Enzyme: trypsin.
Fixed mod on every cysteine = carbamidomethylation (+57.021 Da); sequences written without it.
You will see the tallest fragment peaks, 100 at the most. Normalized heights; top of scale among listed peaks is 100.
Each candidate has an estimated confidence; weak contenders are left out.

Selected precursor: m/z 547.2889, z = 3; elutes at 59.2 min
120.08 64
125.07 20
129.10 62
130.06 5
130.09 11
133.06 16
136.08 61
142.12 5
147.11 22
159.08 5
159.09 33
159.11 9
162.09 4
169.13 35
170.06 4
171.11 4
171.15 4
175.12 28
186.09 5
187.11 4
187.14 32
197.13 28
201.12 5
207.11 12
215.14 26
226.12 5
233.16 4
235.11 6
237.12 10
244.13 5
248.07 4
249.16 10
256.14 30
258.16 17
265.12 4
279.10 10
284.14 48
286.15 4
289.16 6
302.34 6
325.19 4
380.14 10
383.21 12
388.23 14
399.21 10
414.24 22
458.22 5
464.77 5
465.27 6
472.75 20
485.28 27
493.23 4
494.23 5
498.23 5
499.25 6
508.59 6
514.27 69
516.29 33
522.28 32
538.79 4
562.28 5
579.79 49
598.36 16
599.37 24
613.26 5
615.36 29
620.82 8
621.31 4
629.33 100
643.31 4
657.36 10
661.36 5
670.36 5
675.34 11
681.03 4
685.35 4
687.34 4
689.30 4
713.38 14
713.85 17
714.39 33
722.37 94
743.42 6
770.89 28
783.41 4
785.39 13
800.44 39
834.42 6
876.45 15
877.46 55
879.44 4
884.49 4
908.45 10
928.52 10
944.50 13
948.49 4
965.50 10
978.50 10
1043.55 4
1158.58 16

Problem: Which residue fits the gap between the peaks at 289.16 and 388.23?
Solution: Gap 99.07: valine (V), residue mass 99.07.

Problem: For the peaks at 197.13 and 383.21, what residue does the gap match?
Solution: With a residue mass of 186.08, tryptophan (W) matches the gap of 186.08.

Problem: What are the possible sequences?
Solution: VPWVDDKGQVQVNR - almost certain

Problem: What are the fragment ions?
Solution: imm(W) 159.09, a2 169.13, y1 175.12, b2 197.13, y2 289.16, b3 383.21, y3 388.23, VDDK internal 458.22, y8(2+) 464.77, y8(2+) isotope 465.27, y13(3+) 514.27, y4 516.29, y9(2+) 522.28, y10(2+) 579.79, PWVDD internal 613.26, y5 615.36, y11(2+) 629.33, y12-NH3(2+) 713.85, y12(2+) 722.37, y6 743.42, y13(2+) 770.89, y7-NH3 783.41, y7 800.44, b8-H2O 879.44, y9 1043.55, y10 1158.58